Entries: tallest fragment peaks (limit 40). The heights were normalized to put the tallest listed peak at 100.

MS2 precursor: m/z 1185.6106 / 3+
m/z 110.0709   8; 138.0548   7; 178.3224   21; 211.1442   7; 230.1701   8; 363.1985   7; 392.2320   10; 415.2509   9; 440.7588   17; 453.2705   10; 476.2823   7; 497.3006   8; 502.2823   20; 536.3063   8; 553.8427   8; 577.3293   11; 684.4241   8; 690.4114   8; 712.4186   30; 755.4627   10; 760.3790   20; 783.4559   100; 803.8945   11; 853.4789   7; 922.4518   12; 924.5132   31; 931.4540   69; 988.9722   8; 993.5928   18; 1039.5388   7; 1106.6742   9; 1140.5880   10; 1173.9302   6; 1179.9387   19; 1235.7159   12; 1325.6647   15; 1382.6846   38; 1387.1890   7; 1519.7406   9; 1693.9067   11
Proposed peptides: {"(+229.16)-GQSPLAPLLETLEDPSASHGGQTDAYLTLTSR": "99%"}
Chemical formula: C151[13C]4H249N40[15N]O54 | Monoisotopic mass: 3553.8103 Da | Precursor error: -0.1 ppm | Matched intensity: 85% | Bonds covered: 21 of 31 | From protein: Telomere-associated protein RIF1 (RIF1, Q5UIP0) | Residues: 5-36 | Stretches of unproven order: G1-Q2, P4-L5, P7-L8, T11-E13, P15-A17, G21-Q22, T30-R32
Interpreted peaks: [(783.46, "b6"), (931.45, "y18^2"), (1382.68, "y13"), (924.51, "y8"), (712.42, "b5"), (760.38, "y14^2"), (502.28, "b3"), (1179.94, "prec-NH3^3"), (993.59, "b8"), (1325.66, "y12"), (1235.72, "b10"), (922.45, "y18-H2O^2"), (803.89, "y15^2"), (1693.91, "b14"), (577.33, "y5"), (453.27, "int PLLE"), (1140.59, "y10"), (755.46, "a6"), (415.25, "b2"), (1106.67, "b9"), (1519.74, "y14"), (110.07, "Imm-H"), (690.41, "y6"), (230.17, "tag ion"), (988.97, "y19^2"), (684.42, "a5"), (363.20, "y3"), (476.28, "y4"), (853.48, "y7"), (1039.54, "y9"), (211.14, "int PL")]

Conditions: Derived from Homo sapiens. The sample: material: cultured cells. Digestion was done with trypsin. Mass spectrometer Orbitrap Fusion Lumos, fragmentation HCD.